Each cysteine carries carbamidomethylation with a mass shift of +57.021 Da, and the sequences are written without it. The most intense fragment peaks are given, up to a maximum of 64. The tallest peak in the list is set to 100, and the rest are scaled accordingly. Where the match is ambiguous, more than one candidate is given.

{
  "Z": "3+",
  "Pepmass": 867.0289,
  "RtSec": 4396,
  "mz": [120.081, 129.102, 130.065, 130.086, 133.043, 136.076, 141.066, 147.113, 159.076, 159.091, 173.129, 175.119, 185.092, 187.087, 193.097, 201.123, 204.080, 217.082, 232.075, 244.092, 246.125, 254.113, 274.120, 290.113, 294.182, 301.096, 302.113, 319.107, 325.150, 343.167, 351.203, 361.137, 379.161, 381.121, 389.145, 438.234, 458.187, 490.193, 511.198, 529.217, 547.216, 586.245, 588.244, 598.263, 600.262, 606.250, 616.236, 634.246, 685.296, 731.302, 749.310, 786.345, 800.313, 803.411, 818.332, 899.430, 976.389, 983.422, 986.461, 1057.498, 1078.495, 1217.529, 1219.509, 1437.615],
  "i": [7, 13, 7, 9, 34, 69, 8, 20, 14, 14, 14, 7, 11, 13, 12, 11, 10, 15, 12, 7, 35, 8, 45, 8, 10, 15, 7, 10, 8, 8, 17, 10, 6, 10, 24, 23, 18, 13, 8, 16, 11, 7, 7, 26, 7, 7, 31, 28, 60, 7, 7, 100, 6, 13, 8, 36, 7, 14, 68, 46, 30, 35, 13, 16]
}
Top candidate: SWDTGSPSSAN(+0.98)AGYCASLTSCSGFK
ID confidence: 0.95
Could also be: -
Precursor mass error: +0.4 ppm; Intensity explained: 84%; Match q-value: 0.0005; Source protein: Lithostathine-1-beta (REG1B, P48304); Protein positions: 123-147; Organism: Homo sapiens; Observed mass: 2598.065 Da
What each peak is: 120.081 -> Imm-F; 129.102 -> y1-H2O; 130.086 -> y1-NH3; 133.043 -> Imm-C(cam); 136.076 -> Imm-Y; 141.066 -> internal-TG-H2O; 147.113 -> y1; 159.076 -> internal-TG; 159.091 -> Imm-W; 173.129 -> internal-SL-CO; 185.092 -> internal-SP; 201.123 -> internal-SL; 204.080 -> internal-CA-CO; 217.082 -> internal-DT; 232.075 -> internal-CA; 244.092 -> internal-N(+0.98)AG; 246.125 -> a2; 274.120 -> b2; 294.182 -> y2; 301.096 -> internal-CAS-H2O; 302.113 -> internal-WD; 319.107 -> internal-CAS; 351.203 -> y3; 361.137 -> internal-DTGS; 381.121 -> internal-GYC; 389.145 -> b3; 438.234 -> y4; 458.187 -> internal-PSSAN(+0.98); 490.193 -> b4; 547.216 -> b5; 598.263 -> y5; 600.262 -> y11-H2O++; 606.250 -> a6; 616.236 -> b6-H2O; 634.246 -> b6; 685.296 -> y6; 731.302 -> b7; 786.345 -> y7; 818.332 -> b8; 899.430 -> y8; 983.422 -> y19++; 986.461 -> y9; 1057.498 -> y10; 1217.529 -> y11; 1437.615 -> y13

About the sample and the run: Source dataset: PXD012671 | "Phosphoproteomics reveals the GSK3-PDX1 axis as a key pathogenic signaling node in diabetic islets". Species in the dataset: Homo sapiens and Mus musculus. The study maps proteome and phosphoproteome remodeling in pancreatic islets of obese diabetic mice versus controls and in human islets chronically exposed to high glucose, to identify signaling nodes such as GSK3-PDX1 that control insulin secretion. Only one human islet run is present here. The sample: material: pancreatic islets. Enzymatic digestion was performed using trypsin. Recorded with HCD fragmentation (instrument: Q Exactive).